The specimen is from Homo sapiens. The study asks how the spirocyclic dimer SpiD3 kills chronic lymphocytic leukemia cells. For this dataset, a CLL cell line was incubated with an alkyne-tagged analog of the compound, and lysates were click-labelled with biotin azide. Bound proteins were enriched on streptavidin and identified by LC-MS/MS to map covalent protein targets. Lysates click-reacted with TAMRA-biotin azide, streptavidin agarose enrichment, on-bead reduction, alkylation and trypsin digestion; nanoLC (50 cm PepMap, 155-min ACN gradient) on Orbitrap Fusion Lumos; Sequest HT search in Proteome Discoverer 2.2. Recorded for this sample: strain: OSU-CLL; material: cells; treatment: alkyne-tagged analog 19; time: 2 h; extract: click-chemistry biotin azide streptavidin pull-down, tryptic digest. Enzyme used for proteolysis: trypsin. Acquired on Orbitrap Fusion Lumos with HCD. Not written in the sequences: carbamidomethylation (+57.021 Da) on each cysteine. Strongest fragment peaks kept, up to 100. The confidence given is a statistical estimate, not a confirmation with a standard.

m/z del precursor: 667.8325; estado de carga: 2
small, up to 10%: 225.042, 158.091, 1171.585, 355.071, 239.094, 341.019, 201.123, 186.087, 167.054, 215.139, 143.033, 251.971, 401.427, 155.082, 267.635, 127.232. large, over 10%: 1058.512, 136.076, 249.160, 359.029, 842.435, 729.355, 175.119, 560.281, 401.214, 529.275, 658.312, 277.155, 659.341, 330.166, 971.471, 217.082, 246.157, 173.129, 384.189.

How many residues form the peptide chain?
The peptide has 11 residues.

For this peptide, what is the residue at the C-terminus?
R = arginine.

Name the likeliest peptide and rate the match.
YLSELAEQPER (99%)

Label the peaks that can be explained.
136.076: imm(Y); 158.091: y1-NH3; 173.129: int(LS-CO); 175.119: y1; 201.123: int(LS); 217.082: int(SE); 249.160: a2; 277.155: b2; 330.166: int(LSE); 384.189: y3-NH3; 401.214: y3; 529.275: y4; 658.312: y5; 659.341: b6-H2O; 729.355: y6; 842.435: y7; 971.471: y8; 1058.512: y9; 1171.585: y10

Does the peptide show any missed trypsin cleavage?
No missed cleavages.